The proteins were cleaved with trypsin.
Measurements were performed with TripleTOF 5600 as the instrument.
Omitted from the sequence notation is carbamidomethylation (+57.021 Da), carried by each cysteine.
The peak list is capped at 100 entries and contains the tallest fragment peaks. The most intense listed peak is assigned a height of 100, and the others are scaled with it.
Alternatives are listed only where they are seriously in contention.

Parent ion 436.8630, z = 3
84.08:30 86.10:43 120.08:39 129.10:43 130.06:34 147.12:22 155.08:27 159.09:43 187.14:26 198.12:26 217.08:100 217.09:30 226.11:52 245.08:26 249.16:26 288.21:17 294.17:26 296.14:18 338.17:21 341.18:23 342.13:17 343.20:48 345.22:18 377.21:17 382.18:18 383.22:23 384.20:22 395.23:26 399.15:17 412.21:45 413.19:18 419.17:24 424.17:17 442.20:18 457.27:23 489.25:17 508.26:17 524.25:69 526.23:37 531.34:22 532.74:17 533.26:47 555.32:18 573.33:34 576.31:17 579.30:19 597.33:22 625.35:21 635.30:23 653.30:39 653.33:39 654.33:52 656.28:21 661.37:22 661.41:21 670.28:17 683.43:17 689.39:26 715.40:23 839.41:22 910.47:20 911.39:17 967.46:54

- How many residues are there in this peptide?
  Residues: 11.

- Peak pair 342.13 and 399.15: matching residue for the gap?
  Difference 57.02, in line with glycine (G) (residue mass 57.02).

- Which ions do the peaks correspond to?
  y1+ (147.12); y3+ (395.23); y3++ (198.12); y6+ (839.41); y8+ (967.46); b2+ (245.08); b3+ (342.13); b4+ (399.15); b6+ (656.28); y3-H2O+ (377.21); y5-H2O+ (635.30); y9-NH3++ (524.25); a2+ (217.08); imm. K-NH3 (84.08); imm. F (120.08)

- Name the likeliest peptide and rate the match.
  DEPGAWEETFK
Confidence in the match: highly likely, 95%

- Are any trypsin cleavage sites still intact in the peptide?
  Count: 0.

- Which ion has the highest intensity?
  mz=217.08; ion=a2+; description=the first 2 residues (DE), charge 1+, minus CO

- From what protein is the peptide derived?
  Neutral alpha-glucosidase AB (GANAB, Q14697), residues 221 to 231.